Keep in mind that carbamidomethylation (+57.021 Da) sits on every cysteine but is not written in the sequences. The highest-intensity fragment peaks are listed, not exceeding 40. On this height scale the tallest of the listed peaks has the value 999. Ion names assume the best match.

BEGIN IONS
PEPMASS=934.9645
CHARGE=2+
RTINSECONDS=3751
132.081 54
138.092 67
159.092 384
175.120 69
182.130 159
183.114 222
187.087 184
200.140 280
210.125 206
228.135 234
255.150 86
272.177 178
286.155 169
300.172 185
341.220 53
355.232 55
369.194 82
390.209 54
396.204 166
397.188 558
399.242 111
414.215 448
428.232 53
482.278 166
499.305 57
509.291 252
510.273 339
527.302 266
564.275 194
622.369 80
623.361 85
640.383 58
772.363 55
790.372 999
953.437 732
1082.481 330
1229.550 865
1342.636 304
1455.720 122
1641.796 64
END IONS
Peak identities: 159.092 is W immonium; 175.120 is y1; 200.140 is a2; 210.125 is b2-H2O; 228.135 is b2; 272.177 is int(WL-CO); 286.155 is int(VW); 300.172 is int(WL); 390.209 is y4; 396.204 is b3-H2O; 397.188 is b3-NH3; 399.242 is int(VWL); 414.215 is b3; 499.305 is a4; 509.291 is b4-H2O; 510.273 is b4-NH3; 527.302 is b4; 564.275 is y6; 622.369 is b5-H2O; 623.361 is b5-NH3; 640.383 is b5; 772.363 is y8-H2O; 790.372 is y8; 953.437 is y9; 1082.481 is y10; 1229.550 is y11; 1342.636 is y12; 1455.720 is y13; 1641.796 is y14
ID: QVWLIFEYPESSGSAR
Chance of being right: 99%
Monoisotopic mass: 1867.9105 Da | Share of listed intensity explained: 87% | Backbone bonds with an ion: 10 of 15 | Protein: Potassium voltage-gated channel subfamily A member 5 (KCNA5, P22460) | Protein positions: 235-250 | Organism: Homo sapiens | Observed mass: 1867.914 Da

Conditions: Sample origin: Homo sapiens. The proteins underwent trypsin digestion. MS2 fragmentation method: HCD.